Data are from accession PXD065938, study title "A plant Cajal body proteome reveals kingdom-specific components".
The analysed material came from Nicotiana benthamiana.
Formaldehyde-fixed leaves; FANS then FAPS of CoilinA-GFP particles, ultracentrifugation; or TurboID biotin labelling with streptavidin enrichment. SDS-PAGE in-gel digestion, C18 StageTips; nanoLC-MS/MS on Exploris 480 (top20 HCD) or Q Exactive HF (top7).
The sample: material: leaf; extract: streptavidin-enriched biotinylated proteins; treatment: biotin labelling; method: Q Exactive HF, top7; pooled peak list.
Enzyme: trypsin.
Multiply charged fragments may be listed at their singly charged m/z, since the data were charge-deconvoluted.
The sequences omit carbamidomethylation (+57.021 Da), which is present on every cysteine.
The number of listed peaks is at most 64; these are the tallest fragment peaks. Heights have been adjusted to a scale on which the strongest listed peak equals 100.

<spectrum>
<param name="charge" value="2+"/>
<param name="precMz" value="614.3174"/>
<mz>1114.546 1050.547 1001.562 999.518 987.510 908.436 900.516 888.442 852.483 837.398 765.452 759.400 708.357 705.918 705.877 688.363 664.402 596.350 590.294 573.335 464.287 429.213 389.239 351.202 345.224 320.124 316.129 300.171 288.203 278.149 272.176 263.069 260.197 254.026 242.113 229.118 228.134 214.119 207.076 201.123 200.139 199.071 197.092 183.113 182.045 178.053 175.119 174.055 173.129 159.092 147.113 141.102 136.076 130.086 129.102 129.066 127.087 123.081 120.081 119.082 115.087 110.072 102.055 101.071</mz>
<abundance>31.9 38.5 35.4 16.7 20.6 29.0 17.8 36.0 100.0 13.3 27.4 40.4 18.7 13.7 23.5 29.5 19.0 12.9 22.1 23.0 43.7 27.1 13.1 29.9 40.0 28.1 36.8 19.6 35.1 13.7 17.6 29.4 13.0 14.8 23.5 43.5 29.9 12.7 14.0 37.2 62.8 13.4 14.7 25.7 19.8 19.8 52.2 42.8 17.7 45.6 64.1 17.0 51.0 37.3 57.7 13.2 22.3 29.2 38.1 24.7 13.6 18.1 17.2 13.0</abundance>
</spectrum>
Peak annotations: immonium F at 120.081, y1-H2O at 129.102, y1-NH3 at 130.086, y1 at 147.113, a2 at 201.123, b2 at 229.118, y3 at 351.202, y4 at 464.287, y6 at 664.402, y7 at 765.452, y8 at 852.483, y9 at 999.518, y10-CH4SO at 1050.547, y10 at 1114.546
Match: IDM(+15.99)STTVLGFK, 99%
PTMs: oxidation on M3
Elemental formula: C54H90N12O18S
Mass error: -1.2 ppm
Matched intensity: 32%
Cleavages seen: 8 of 10